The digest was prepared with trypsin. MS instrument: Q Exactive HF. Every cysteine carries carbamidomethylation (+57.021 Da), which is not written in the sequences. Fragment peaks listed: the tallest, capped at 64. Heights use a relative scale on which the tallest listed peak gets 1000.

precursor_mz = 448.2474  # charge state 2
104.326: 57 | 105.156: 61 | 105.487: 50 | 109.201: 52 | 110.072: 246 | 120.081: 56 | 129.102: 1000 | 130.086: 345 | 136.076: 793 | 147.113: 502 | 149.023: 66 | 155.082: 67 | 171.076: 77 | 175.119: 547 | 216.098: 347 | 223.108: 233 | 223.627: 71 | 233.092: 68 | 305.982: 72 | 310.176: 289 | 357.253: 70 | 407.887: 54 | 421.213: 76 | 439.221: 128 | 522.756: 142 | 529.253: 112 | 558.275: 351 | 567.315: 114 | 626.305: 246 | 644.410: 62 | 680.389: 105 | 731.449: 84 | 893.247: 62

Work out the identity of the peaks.
129.102 → y(1)-H2O
130.086 → y(1)-NH3
136.076 → immonium Y
147.113 → y(1)
216.098 → b(2)
310.176 → y(2)
421.213 → y(3)-H2O
439.221 → y(3)
567.315 → y(4)

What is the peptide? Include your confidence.
TNIKEYK [almost certain, 99%]

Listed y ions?
y1, y2, y3 and y4.

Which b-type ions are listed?
b2.

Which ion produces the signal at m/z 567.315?
The identity of the m/z 567.315 peak is y(4): the last 4 residues (KEYK), charge 1+.

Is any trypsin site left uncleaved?
Cleavage did not occur after K4; the total is 1.